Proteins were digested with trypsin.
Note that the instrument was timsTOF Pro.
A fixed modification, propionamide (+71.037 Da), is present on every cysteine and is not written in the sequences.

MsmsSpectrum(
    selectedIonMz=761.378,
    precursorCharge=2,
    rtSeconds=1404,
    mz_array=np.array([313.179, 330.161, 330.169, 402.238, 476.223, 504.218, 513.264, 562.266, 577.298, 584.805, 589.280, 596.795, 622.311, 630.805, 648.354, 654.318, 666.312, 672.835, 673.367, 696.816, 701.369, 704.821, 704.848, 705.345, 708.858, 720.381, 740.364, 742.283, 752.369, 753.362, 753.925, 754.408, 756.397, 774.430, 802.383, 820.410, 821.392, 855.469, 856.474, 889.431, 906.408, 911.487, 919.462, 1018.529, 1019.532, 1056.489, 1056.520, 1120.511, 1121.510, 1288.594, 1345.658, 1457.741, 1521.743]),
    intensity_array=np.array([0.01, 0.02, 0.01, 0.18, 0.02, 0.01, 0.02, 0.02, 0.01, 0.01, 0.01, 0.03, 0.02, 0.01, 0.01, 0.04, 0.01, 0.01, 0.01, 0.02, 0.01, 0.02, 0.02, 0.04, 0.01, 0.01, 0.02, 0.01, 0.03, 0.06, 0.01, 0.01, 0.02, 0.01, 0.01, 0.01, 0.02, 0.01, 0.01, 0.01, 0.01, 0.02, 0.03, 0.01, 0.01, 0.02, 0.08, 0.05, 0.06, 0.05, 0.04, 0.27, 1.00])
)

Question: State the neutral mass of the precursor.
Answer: 1520.741 Da, found by subtracting 1.00728 from the m/z and multiplying the difference by 2.

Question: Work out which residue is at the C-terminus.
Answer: The residue is lysine (K).

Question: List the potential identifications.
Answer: LTDCVVM[Oxidation]RDPASK (firm)

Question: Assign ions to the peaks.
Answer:
mz,ion
1521.74,parent
402.24,y4
1056.52,b9-64
1121.51,b9 13C
1120.51,b9
1288.59,b11
654.32,y11(2+)
919.46,y8
596.80,y10(2+)
752.37,parent-18(2+)
622.31,y11-64(2+)
476.22,a4
704.82,y12(2+)
756.40,y7-64
1019.53,y9 13C
820.41,y7
855.47,y8-64
504.22,b4
802.38,y7-18
1018.53,y9
330.17,b3
672.84,y12-64(2+)
673.37,y6

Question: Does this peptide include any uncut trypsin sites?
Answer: Missed after R8; count 1.

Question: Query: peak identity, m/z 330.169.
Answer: The ion b3 gives the peak at m/z 330.169; it corresponds to the first 3 residues (LTD), charge 1+.